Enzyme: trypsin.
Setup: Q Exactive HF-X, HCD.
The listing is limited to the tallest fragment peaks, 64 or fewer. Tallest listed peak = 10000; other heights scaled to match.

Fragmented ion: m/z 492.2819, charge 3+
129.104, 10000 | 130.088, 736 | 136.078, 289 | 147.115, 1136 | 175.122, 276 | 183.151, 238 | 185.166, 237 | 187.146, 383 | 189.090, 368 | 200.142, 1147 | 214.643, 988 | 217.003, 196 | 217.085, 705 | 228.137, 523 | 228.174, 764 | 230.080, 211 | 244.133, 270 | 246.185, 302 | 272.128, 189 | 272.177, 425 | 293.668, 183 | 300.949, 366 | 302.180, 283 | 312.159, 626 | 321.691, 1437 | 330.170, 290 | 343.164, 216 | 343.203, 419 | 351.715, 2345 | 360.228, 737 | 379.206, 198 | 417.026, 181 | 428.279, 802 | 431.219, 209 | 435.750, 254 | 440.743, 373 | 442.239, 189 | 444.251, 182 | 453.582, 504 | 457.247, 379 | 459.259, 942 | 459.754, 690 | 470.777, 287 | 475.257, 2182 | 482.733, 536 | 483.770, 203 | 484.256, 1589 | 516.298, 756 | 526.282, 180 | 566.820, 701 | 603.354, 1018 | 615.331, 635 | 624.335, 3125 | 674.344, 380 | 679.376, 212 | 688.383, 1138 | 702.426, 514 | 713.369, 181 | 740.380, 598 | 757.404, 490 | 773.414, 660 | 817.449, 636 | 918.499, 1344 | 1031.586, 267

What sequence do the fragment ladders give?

Precursor (3+) at m/z 492.2819: neutral mass 1473.824 Da.

With water plus a proton (19.018) as the starting point, the y ladder from the C-terminus reads:
y1 147.115: +128.097 = K
y2 246.185: +99.070 = V
y3 360.228: +114.043 = N
y4 475.257: +115.029 = D
y5 603.354: +128.097 = K
y6 702.426: +99.072 = V
y7 817.449: +115.023 = D
y8 918.499: +101.050 = T
y9 1031.586: +113.087 = L/I
Gap between the last y ion and the whole peptide (MH+): 443.25 = residues not identified by this step

Here is the b series, read from the N-terminus and starting from a proton (1.007):
b2 228.174: +227.167 = maybe K + V; order not shown
b3 343.203: +115.029 = D
b4 444.251: +101.048 = T
b? 773.414: +329.163 = residues not identified by this step

These steps get as far as (227.167 Da)DTLTDVKDNVK, leaving the gaps open. Mass does not tell L from I, so L stands for either.

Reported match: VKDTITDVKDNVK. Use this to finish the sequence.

227.167 = VK (calculated 227.163)
The whole peptide comes to 1473.804 Da, against 1473.824 measured.

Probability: 0.99
Fragment ions: 129.104 (y1-H2O), 130.088 (y1-NH3), 147.115 (y1), 189.090 (int. DT-CO), 217.085 (int. DT), 228.174 (b2), 230.080 (int. DN), 244.133 (int. KD), 246.185 (y2), 293.668 (y5-NH3 2+), 302.180 (y5 2+), 312.159 (int. DTI-H2O), 330.170 (int. DTI), 343.203 (b3), 351.715 (y6 2+), 360.228 (y3), 431.219 (int. DTIT), 444.251 (b4), 457.247 (y4-H2O), 459.259 (y12 3+), 459.754 (y8 2+), 475.257 (y4), 516.298 (y9 2+), 566.820 (y10 2+), 603.354 (y5), 615.331 (b11 2+), 624.335 (y11 2+), 679.376 (y12-H2O 2+), 688.383 (y12 2+), 702.426 (y6), 773.414 (b7), 817.449 (y7), 918.499 (y8), 1031.586 (y9)
Further peaks fit a co-eluting peptide: NLDVDRPR (2+, m/z 492.77): 175.122 (y1), 228.137 (b2), 272.177 (y2), 343.164 (b3), 428.279 (y3), 442.239 (b4), 713.369 (b6), 757.404 (y6)